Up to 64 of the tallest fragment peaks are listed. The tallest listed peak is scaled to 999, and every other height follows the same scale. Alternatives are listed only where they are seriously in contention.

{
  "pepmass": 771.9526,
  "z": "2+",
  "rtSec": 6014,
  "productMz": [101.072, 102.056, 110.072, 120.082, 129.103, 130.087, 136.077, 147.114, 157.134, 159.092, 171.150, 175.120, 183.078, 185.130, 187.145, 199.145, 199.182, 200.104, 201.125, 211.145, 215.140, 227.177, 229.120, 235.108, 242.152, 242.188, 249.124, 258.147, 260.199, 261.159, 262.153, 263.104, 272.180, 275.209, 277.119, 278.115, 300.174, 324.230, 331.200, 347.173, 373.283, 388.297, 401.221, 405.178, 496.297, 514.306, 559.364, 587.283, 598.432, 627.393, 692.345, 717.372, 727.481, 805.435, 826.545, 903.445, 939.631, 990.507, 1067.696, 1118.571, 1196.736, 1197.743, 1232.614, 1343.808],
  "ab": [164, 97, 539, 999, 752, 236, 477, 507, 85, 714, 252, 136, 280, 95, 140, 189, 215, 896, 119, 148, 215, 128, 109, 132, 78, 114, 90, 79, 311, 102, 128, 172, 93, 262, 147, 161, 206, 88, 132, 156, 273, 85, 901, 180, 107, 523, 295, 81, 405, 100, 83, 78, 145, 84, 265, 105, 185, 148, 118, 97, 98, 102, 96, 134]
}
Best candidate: AQFEQLVEPLIKK
Match probability: 99%
Not ruled out: none found
Mods: none
Elemental formula: C72H119N17O20
Calculated monoisotopic mass: 1541.8817 Da
Precursor error: +5.8 ppm
Backbone bonds with an ion: 10 of 12
Protein match: Heat shock protein SSC1, mitochondrial (SSC1, P83784)
Protein's organism: Candida albicans
Measured neutral mass: 1541.891 Da
Ion assignments: {"imm(Q)": 101.072, "imm(E)": 102.056, "imm(F)": 120.082, "y1-H2O": 129.103, "y1-NH3": 130.087, "y1": 147.114, "b2-NH3": 183.078, "b2": 200.104, "y2": 275.209, "internal-PLI": 324.230, "b3": 347.173, "y3": 388.297, "internal-QFE": 405.178, "y5": 598.432, "b6": 717.372, "y6": 727.481, "y7": 826.545, "y8": 939.631, "y9": 1067.696, "y10": 1196.736, "y10 iso1": 1197.743, "y11": 1343.808}

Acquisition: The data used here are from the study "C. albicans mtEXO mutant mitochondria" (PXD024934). The sample was obtained from Candida albicans. Protein digestion was performed with trypsin. Tandem mass spectra were obtained on LTQ Orbitrap Elite by means of HCD fragmentation.